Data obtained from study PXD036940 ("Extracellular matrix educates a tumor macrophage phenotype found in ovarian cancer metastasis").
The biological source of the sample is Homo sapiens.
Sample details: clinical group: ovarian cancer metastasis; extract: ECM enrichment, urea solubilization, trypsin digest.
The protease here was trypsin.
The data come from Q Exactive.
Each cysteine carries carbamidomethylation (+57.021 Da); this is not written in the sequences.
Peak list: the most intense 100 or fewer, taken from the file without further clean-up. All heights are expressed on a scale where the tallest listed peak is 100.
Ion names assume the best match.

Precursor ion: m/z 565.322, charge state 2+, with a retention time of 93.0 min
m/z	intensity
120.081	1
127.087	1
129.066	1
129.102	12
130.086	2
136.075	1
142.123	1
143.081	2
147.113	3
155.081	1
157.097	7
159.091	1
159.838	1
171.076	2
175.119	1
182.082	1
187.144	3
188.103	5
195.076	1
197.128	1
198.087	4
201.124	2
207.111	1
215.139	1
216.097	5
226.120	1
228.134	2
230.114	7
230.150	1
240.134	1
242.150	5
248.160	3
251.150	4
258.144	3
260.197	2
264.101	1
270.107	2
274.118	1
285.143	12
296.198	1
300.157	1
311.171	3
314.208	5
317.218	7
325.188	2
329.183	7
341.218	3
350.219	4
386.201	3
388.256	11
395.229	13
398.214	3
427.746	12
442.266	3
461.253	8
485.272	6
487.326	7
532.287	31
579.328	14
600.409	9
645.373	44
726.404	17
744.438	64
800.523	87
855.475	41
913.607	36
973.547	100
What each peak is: y8 at 973.547, y6 at 744.438, y5 at 645.373, y7-NH3 at 855.475, y4 at 532.287, y3 at 395.229, a1 at 129.102, y7-H2O++ at 427.746, b1 at 157.097, internal TQ at 230.114, internal TQV at 329.183, b4 at 485.272, internal VLH at 350.219, internal LH at 251.150, y1 at 147.113, b2 at 258.144, y2 at 248.160, internal TQVL at 442.266, internal TQV-H2O at 311.171, b3 at 386.201, internal QVL at 341.218, internal QV at 228.134, y1-NH3 at 130.086, immonium F at 120.081, b2-H2O at 240.134, a2 at 230.150
Leading candidate: [+43.0058]-ITQVLHFTK
Confidence: strong
Modifications: carbamylation on the N-terminus
Calculated mass: 1128.6291 Da
Backbone bonds with an ion: 8 of 8
Residues whose order the peaks leave open: none